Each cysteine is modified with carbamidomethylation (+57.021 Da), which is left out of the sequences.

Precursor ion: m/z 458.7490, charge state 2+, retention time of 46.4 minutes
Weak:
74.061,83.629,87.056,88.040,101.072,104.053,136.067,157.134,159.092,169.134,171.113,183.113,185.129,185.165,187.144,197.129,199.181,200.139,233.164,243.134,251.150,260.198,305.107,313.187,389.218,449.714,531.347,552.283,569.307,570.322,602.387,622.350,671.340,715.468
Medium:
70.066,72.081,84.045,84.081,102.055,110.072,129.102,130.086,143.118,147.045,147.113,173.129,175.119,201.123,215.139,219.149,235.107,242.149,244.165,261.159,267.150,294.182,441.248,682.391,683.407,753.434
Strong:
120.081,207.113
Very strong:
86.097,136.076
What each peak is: [(147.113, "y1+ +K"), (294.182, "y2+ +F"), (441.248, "y3+ +F"), (569.307, "y4+ +Q"), (682.391, "y5+ +L"), (753.434, "y6+ +A"), (235.107, "b2+ +YA"), (129.102, "y1-H2O+"), (130.086, "y1-NH3+"), (552.283, "y4-NH3+"), (207.113, "a2+"), (157.134, "int AL-CO"), (185.129, "int AL"), (242.149, "int LQ"), (313.187, "int ALQ"), (389.218, "int LQF"), (84.045, "imm(Q-NH3)"), (84.081, "imm(K-NH3)"), (86.097, "imm(L/I)"), (101.072, "imm(Q)"), (120.081, "imm(F)"), (136.076, "imm(Y)")]
Matches:
1. YALQFFK (very strong, 99%)
Molecular formula: C47H65N9O10 | Precursor mass error: -2.2 ppm | Backbone bonds with an ion: 6 of 6 | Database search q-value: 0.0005 | Source protein: Guanine nucleotide-binding protein-like 1 (PSYICH_LOCUS3192, A0A9P0CLZ7) | Taxon: Psylliodes chrysocephalus | Observed mass: 915.483 Da

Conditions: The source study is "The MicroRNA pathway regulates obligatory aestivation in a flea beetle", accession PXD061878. The sample derives from Psylliodes chrysocephalus. Whole bodies of four females pooled, urea/thiourea extraction, chloroform/methanol precipitation, trypsin digestion in RapiGest, C18 StageTip cleanup; nano-LC reversed phase on Q Exactive HF, data-dependent top-10 HCD, label-free quantification in MaxQuant. Conditions of this sample: material: whole body, adult females (pool of 4). Enzymatic digestion was performed using trypsin. For these spectra the fragmentation method was HCD.